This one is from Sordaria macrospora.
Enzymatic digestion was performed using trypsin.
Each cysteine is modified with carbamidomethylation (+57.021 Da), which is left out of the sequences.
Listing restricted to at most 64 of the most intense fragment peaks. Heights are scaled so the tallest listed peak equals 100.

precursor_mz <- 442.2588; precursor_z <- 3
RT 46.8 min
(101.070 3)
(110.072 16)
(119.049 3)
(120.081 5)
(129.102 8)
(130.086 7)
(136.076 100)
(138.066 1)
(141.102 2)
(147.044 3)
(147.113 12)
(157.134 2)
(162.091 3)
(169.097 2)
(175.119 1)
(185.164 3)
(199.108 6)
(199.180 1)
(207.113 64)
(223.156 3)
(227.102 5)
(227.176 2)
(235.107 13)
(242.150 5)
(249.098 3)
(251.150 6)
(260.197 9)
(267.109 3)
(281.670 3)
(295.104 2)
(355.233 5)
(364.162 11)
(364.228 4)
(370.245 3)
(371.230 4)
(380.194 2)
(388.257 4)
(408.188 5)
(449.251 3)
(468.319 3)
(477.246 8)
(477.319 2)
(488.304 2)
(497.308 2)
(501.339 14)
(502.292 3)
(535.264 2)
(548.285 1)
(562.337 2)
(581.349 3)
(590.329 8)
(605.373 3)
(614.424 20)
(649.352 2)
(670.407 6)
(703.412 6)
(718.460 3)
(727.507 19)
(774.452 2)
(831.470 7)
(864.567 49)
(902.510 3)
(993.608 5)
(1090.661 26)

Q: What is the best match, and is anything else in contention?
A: YAPEHLILQIK (prob. 0.99)

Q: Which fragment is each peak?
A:
ion	m/z
imm Q	101.070
imm H	110.072
y1-H2O	129.102
y1-NH3	130.086
imm Y	136.076
internal-AP-CO	141.102
y1	147.113
internal-AP	169.097
internal-PE-CO	199.108
internal-LI-CO	199.180
a2	207.113
internal-HL-CO	223.156
internal-PE	227.102
internal-LI	227.176
b2	235.107
internal-LQ	242.150
internal-EH-H2O	249.098
internal-HL	251.150
y2	260.197
internal-EH	267.109
internal-ILQ	355.233
internal-PEH	364.162
y9 3+	364.228
y3-H2O	370.245
y3-NH3	371.230
internal-EHL	380.194
y3	388.257
internal-LILQ	468.319
internal-PEHL	477.246
internal-HLIL	477.319
y8-H2O 2+	488.304
y8 2+	497.308
y4	501.339
y10 2+	581.349
internal-PEHLI	590.329
y5	614.424
internal-PEHLIL	703.412
y6	727.507
y7	864.567
y8	993.608
y9	1090.661